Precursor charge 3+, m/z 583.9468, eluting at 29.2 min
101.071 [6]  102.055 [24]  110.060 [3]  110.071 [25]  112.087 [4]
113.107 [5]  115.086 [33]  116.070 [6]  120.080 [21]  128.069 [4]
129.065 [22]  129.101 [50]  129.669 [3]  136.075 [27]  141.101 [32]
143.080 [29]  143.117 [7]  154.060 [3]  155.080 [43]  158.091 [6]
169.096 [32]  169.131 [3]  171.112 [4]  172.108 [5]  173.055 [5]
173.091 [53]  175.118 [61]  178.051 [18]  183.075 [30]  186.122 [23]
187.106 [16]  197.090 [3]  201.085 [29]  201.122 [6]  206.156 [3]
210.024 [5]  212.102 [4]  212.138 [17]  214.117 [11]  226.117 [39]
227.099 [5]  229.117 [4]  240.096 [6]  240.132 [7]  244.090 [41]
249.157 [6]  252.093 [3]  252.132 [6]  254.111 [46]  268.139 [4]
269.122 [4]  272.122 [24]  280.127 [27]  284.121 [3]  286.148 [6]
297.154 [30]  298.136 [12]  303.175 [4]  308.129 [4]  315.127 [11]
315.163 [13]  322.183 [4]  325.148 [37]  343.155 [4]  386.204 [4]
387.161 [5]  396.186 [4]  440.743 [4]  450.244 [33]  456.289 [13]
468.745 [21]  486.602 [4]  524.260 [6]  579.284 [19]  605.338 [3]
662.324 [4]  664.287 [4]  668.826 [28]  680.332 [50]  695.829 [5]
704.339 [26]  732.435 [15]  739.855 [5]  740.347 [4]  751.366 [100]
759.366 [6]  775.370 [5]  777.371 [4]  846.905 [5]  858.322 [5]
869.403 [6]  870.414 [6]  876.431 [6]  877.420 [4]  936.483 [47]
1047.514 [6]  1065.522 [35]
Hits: {"EAAAAGDVEK[Carbamidomethyl]ATEFQR": "90%"}
Formula: C73H116N22O28
Calculated monoisotopic mass: 1748.8329 Da
Precursor error: -8.2 ppm
Share of listed intensity explained: 61%
Source protein: Small ribosomal subunit protein bS20 (rpsT, Q9RDM3)
Taxon: Streptomyces coelicolor
Precursor neutral mass: 1748.819 Da
Order not fixed by the main ion series: E1-A2, G6-V8
Fragment matches: 101.071 [immonium Q] | 102.055 [a_1+] | 112.087 [immonium R-NH3] | 115.086 [AA-CO internal] | 120.080 [immonium F] | 129.065 [AG internal] | 143.080 [AA internal] | 158.091 [y_1-NH3+] | 173.055 [GD internal] | 173.091 [a_2+] | 175.118 [y_1+] | 183.075 [b_2-H2O+] | 201.085 [b_2+] | 201.122 [VE-CO internal] | 214.117 [AAA internal] | 229.117 [VE internal] | 244.090 [AGD internal] | 254.111 [b_3-H2O+] | 272.122 [b_3+] | 286.148 [y_2-NH3+] | 303.175 [y_2+] | 315.127 [AAGD internal] | 315.163 [a_4+] | 325.148 [b_4-H2O+] | 343.155 [b_4+] | 386.204 [EK[Carbamidomethyl]A internal] | 396.186 [b_5-H2O+] | 450.244 [y_3+] | 468.745 [y_7++] | 524.260 [y_8-H2O++] | 579.284 [y_4+] | 662.324 [y_5-H2O+] | 668.826 [y_11++] | 680.332 [y_5+] | 695.829 [y_12-NH3++] | 704.339 [y_12++] | 739.855 [y_13++] | 751.366 [y_6+] | 775.370 [y_14++] | 936.483 [y_7+] | 1047.514 [y_8-H2O+] | 1065.522 [y_8+]

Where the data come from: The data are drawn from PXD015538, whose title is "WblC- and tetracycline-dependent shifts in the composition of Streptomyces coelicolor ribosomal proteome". Organism(s): Streptomyces coelicolor A3(2). Recorded for this sample: strain: A3(2); material: 70S ribosome fraction; genotype: wblC deletion mutant; treatment: tetracycline; dose: 0.25 µg/ml; time: 2 h. Proteins were proteolysed with trypsin. Mass spectrometer Q Exactive, fragmentation HCD.